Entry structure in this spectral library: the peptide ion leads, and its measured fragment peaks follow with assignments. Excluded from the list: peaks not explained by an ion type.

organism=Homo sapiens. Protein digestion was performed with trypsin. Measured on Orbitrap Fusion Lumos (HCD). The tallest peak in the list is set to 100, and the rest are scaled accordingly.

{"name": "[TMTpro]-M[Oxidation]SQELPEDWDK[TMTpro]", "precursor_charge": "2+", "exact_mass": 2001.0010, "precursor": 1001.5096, "ms2": [[305.214, 11, "intact tag"], [451.320, 37, "y1"], [452.250, 8, "b1"], [566.347, 11, "y2"], [603.343, 6, "b3-CH4SO"], [667.341, 5, "b3"], [732.385, 25, "b4-CH4SO"], [752.427, 29, "y3"], [796.383, 23, "b4"], [845.469, 42, "b5-CH4SO"], [867.453, 12, "y4"], [909.467, 26, "b5"], [969.508, 100, "prec-CH4SO(2+)"], [1071.564, 5, "b7-CH4SO"], [1093.549, 75, "y6"], [1186.591, 18, "b8-CH4SO"], [1206.632, 12, "y7"], [1250.589, 11, "b8"], [1335.675, 8, "y8"], [1487.699, 13, "b10-CH4SO"], [1550.764, 9, "y10"], [1551.703, 6, "b10"]]}
Conf.: near certain

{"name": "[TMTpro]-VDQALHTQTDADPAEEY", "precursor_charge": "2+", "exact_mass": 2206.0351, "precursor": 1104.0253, "ms2": [[110.071, 10, "immonium H"], [169.097, 9, "internal PA"], [182.081, 10, "y1"], [259.092, 4, "internal EE"], [284.124, 7, "internal ADP"], [293.112, 5, "y2-H2O"], [298.139, 18, "internal PAE"], [305.215, 5, "intact tag"], [330.128, 5, "internal AEE"], [403.146, 4, "internal TDAD"], [404.283, 8, "b1"], [427.182, 21, "internal PAEE"], [519.310, 24, "b2"], [590.244, 5, "y5-H2O"], [590.327, 6, "b8-H2O(2+)"], [599.331, 13, "b8(2+)"], [608.256, 30, "y5"], [640.850, 6, "b9-H2O(2+)"], [647.369, 11, "b3"], [649.855, 11, "b9(2+)"], [698.363, 9, "b10-H2O(2+)"], [707.368, 27, "b10(2+)"], [718.406, 31, "b4"], [733.881, 5, "b11-H2O(2+)"], [742.887, 5, "b11(2+)"], [743.387, 7, "b11(2+)+i"], [791.395, 19, "b12-H2O(2+)"], [800.400, 100, "b12(2+)"], [803.495, 6, "a5"], [831.490, 51, "b5"], [848.923, 6, "b13(2+)"], [875.938, 8, "b14-NH3(2+)"], [884.443, 13, "b14(2+)"], [940.554, 7, "a6"], [948.965, 5, "b15(2+)"], [949.468, 9, "b15(2+)+i"], [968.547, 30, "b6"], [1013.485, 6, "b16(2+)"], [1069.600, 7, "b7"], [1095.512, 6, "prec-NH3(2+)"], [1197.648, 4, "b8"], [1413.726, 16, "b10"], [1484.762, 7, "b11"], [1581.785, 5, "b12-H2O"], [1599.792, 30, "b12"]]}
Conf.: near certain

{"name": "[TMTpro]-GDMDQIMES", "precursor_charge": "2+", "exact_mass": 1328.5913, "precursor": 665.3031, "ms2": [[217.082, 19, "y2-H2O"], [217.137, 3, "internal IM-CO"], [233.095, 7, "internal ME-CO"], [235.092, 2, "y2"], [244.093, 5, "internal DQ"], [245.132, 1, "internal IM"], [247.075, 2, "internal DM"], [261.091, 15, "internal ME"], [305.215, 1, "intact tag"], [348.123, 4, "y3-H2O"], [362.236, 2, "b1"], [366.133, 3, "y3"], [477.264, 19, "b2"], [608.304, 21, "b3"], [723.331, 35, "b4"], [823.395, 11, "a5"], [833.379, 1, "b5-H2O"], [851.389, 100, "b5"], [936.479, 8, "a6"], [947.447, 2, "b6-NH3"], [964.473, 22, "b6"], [1095.513, 3, "b7"]]}
Conf.: near certain